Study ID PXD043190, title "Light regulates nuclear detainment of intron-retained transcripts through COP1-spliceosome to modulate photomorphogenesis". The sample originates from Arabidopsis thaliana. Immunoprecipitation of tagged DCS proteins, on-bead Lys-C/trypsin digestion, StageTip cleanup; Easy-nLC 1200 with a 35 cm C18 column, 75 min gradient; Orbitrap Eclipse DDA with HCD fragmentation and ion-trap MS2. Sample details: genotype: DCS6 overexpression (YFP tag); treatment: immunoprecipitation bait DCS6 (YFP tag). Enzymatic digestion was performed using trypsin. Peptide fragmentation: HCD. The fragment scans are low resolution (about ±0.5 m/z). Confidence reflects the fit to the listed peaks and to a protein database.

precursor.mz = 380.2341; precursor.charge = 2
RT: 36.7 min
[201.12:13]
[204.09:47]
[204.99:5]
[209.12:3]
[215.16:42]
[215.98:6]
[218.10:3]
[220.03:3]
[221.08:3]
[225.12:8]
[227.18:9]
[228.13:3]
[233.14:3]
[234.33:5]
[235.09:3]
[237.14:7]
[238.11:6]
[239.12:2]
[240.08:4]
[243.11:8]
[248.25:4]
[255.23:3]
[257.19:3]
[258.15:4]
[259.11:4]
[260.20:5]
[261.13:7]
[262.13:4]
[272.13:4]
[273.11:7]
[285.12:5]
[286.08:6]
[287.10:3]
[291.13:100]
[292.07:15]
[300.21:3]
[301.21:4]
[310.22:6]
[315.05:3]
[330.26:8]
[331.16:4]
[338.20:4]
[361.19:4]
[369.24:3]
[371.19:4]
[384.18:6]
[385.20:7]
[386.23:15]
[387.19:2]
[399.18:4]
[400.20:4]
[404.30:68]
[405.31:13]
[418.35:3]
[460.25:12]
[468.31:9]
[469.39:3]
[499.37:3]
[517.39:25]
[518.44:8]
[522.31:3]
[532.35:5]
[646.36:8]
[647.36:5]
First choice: ELILSGK
Reliability: high
PTMs: none | Molecular formula: C34H62N8O11 | Precursor error: -0.2 ppm | Intensity explained: 57% | Cleavages seen: 4 of 6
Annotated peaks:
[201.12:13] none
[204.09:47] y2
[204.99:5] none
[209.12:3] none
[215.16:42] a2
[215.98:6] none
[218.10:3] none
[220.03:3] none
[221.08:3] none
[225.12:8] b2-H2O
[227.18:9] none
[228.13:3] none
[233.14:3] none
[234.33:5] none
[235.09:3] none
[237.14:7] none
[238.11:6] none
[239.12:2] none
[240.08:4] none
[243.11:8] b2
[248.25:4] none
[255.23:3] none
[257.19:3] none
[258.15:4] none
[259.11:4] none
[260.20:5] none
[261.13:7] none
[262.13:4] none
[272.13:4] none
[273.11:7] y3-H2O
[285.12:5] none
[286.08:6] none
[287.10:3] none
[291.13:100] y3
[292.07:15] none
[300.21:3] none
[301.21:4] none
[310.22:6] none
[315.05:3] none
[330.26:8] none
[331.16:4] none
[338.20:4] b3-H2O
[361.19:4] none
[369.24:3] none
[371.19:4] none
[384.18:6] none
[385.20:7] none
[386.23:15] y4-H2O
[387.19:2] none
[399.18:4] none
[400.20:4] none
[404.30:68] y4
[405.31:13] y4 13C
[418.35:3] none
[460.25:12] none
[468.31:9] none
[469.39:3] none
[499.37:3] none
[517.39:25] y5
[518.44:8] y5 13C
[522.31:3] none
[532.35:5] none
[646.36:8] none
[647.36:5] none